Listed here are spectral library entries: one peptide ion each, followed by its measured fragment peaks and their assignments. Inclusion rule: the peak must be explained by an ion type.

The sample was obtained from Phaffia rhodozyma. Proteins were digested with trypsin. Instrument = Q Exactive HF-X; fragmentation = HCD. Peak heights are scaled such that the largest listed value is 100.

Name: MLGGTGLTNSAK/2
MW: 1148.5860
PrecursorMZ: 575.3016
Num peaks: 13
129.102 15 y1-H2O
130.086 5 y1-NH3
147.113 12 y1
216.097 8 internal GGT
217.137 100 a2
245.132 13 b2
302.153 5 b3
520.272 7 y5
690.377 12 y7
887.455 8 y10-H2O
888.446 5 y10-NH3
905.468 65 y10
1018.545 9 y11
Certainty: 0.99

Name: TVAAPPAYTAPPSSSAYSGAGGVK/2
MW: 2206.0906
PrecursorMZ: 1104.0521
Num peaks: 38
147.113 2 y1
169.097 2 internal AP
173.128 3 a2
201.123 7 b2
254.150 1 b3-H2O
266.150 7 internal APP
272.160 14 b3
315.203 1 a4
343.197 4 b4
360.224 2 y4
367.199 2 internal TAPP
422.240 2 b5-H2O
429.213 9 internal PPAY
488.283 1 y6
530.262 4 internal PPAYT
575.317 3 y7
590.329 1 b7-H2O
601.298 11 internal PPAYTA
608.340 2 b7
632.812 3 y14(2+)
738.381 1 y8
771.401 3 b8
872.450 2 b9
884.429 1 y19(2+)
896.450 2 y10
923.951 5 y20-H2O(2+)
925.477 2 b10-H2O
932.957 100 y20(2+)
943.486 2 b10
968.479 2 y21(2+)
1070.508 1 y12
1167.564 2 y13
1264.616 42 y14
1335.652 8 y15
1436.700 8 y16
1599.774 3 y17
1767.851 5 y19
1864.907 7 y20
Certainty: 0.99

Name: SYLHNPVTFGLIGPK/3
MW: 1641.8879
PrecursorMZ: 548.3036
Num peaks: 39
110.072 18 imm H
120.081 35 imm F
127.087 6 internal GP-CO
129.102 6 y1-H2O
136.076 17 imm Y
147.113 6 y1
155.081 5 internal GP
221.128 14 internal TF-CO
223.108 64 a2
226.155 6 y2-H2O
244.165 21 y2
249.123 5 internal TF
249.159 4 internal YL-CO
251.102 16 b2
251.150 22 internal LH
252.109 18 internal HN
277.155 8 internal YL
283.176 6 y3-H2O
301.187 56 y3
306.144 10 internal TFG
308.148 7 b5(2+)
318.179 4 internal FGL
348.160 17 b6-NH3(2+)
356.673 5 b6(2+)
365.193 18 internal LHN
414.271 24 y4
419.228 7 internal TFGL
473.253 4 a4
501.245 10 b4
527.355 7 y5
584.376 46 y6
587.294 5 a5
615.288 66 b5
712.342 16 b6
731.445 36 y7
811.408 4 b7
832.492 100 y8
1010.603 4 y10-H2O
1028.615 5 y10
Certainty: 0.99

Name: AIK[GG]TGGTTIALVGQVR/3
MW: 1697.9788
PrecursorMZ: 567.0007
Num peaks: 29
157.134 33 a2
159.076 4 internal TG
175.119 21 y1
185.129 20 b2
186.087 6 internal GQ
187.144 6 internal TI-CO
215.139 4 internal TI
257.160 6 y2-NH3
274.188 4 y2
285.155 5 internal VGQ
402.247 6 y3
413.724 8 b8-H2O(2+)
422.729 4 b8(2+)
427.266 8 b3
442.240 4 y4-NH3
459.267 100 y4
470.266 7 b9-H2O(2+)
505.785 5 b10-H2O(2+)
514.790 4 b10(2+)
558.336 81 y5
671.420 50 y6
742.457 59 y7
826.442 18 b8-H2O
844.452 27 b8
855.539 8 y8
939.525 4 b9-H2O
957.527 6 b9
1010.562 4 b10-H2O
1028.574 13 b10
Certainty: 0.99

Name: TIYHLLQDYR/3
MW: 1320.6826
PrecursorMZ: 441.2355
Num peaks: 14
110.072 27 imm H
136.076 13 imm Y
175.119 16 y1
187.144 100 a2
215.139 6 b2
338.182 80 y2
414.213 25 internal IYH
453.210 8 y3
472.751 19 y7(2+)
515.262 6 b4
554.283 6 y8(2+)
581.267 13 y4
694.351 25 y5
807.435 52 y6
Certainty: 0.99